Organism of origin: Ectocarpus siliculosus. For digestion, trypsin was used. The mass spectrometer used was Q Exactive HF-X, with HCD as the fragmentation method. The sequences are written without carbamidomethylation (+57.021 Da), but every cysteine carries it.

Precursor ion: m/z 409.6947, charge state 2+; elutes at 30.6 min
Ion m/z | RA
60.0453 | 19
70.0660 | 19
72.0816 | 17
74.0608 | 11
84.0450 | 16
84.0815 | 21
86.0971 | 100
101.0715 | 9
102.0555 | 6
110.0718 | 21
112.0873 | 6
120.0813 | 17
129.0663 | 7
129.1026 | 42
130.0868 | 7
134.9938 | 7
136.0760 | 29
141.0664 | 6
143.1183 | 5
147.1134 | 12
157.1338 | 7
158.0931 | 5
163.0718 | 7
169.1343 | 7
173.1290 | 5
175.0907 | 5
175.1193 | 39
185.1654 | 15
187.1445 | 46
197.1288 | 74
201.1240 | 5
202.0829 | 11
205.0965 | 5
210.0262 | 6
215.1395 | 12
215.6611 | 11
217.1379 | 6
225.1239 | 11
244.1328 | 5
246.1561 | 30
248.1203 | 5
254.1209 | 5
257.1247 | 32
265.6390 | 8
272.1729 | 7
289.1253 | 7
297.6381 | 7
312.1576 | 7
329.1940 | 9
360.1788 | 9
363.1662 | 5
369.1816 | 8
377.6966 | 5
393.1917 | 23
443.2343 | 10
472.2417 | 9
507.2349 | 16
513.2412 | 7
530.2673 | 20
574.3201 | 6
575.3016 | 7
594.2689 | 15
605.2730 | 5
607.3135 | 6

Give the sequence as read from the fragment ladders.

With a charge of 2+, the precursor at m/z 409.6947 amounts to 817.375 Da as a neutral molecule.

y series from the C-terminal end, starting value H2O + H+ (19.018):
y1 175.1193: +156.1015 = R
y2 246.1561: +71.0368 = A
y3 393.1917: +147.0356 = M(+15.99)
y4 507.2349: +114.0432 = N
y5 594.2689: +87.0340 = S
Subtract the last y ion from the whole peptide (MH+): 224.11 = an unresolved gap

b series from the N-terminal end, starting value H+ (1.007):
b 225.1239: +224.1166 = an unresolved gap
b 312.1576: +87.0337 = S

Sequence with mass gaps: {224.1166}SNM(+15.99)AR.

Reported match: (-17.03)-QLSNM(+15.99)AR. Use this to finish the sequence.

(-17.03)-QL accounts for the 224.1166 gap (calc. 224.116).
Peptide mass: 817.375 Da (calculated).

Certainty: 99%
Peak labels: immonium L/I (86.10), a2 (197.13), y1 (175.12), y2 (246.16), y3 (393.19), y5-CH4SO (530.27), immonium S (60.05), a1 (84.05), y4 (507.23), y5 (594.27), b2 (225.12), y4-CH4SO (443.23), immonium Q (101.07), y3-CH4SO (329.19), y5-CH4SO++ (265.64), y5-NH3++ (289.13), y5++ (297.64), b3 (312.16), immonium R-NH3 (112.09), p-CH4SO++ (377.70), y1-NH3 (158.09), y4++ (254.12)